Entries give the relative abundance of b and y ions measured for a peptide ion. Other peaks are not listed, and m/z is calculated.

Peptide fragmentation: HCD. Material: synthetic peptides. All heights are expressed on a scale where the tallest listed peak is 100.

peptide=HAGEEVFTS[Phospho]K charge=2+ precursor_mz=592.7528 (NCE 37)
mass=770.3468 int=18 assignment=b7
mass=623.2784 int=48 assignment=b6
mass=524.2100 int=41 assignment=b5
mass=395.1674 int=16 assignment=b4
mass=314.1112 int=2 assignment=y2
mass=266.1248 int=5 assignment=b3
mass=209.1033 int=100 assignment=b2
mass=147.1128 int=13 assignment=y1

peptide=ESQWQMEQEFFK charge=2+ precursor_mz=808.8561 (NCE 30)
mass=1272.5718 int=59 assignment=y9
mass=1086.4924 int=56 assignment=y8
mass=958.4339 int=100 assignment=y7
mass=827.3934 int=51 assignment=y6
mass=698.3508 int=21 assignment=y5
mass=659.2784 int=4 assignment=b5
mass=636.7896 int=4 assignment=y9(2+)
mass=570.2922 int=20 assignment=y4
mass=531.2198 int=9 assignment=b4
mass=441.2496 int=29 assignment=y3
mass=345.1405 int=26 assignment=b3
mass=294.1812 int=27 assignment=y2
mass=217.0819 int=3 assignment=b2
mass=147.1128 int=22 assignment=y1

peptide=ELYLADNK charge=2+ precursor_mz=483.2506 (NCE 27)
mass=836.4512 int=2 assignment=y7
mass=723.3672 int=66 assignment=y6
mass=705.3454 int=1 assignment=b6
mass=560.3038 int=64 assignment=y5
mass=447.2198 int=100 assignment=y4
mass=406.1973 int=5 assignment=b3
mass=376.1827 int=23 assignment=y3
mass=362.1872 int=13 assignment=y6(2+)
mass=280.6556 int=2 assignment=y5(2+)
mass=261.1557 int=29 assignment=y2
mass=243.1339 int=19 assignment=b2
mass=147.1128 int=3 assignment=y1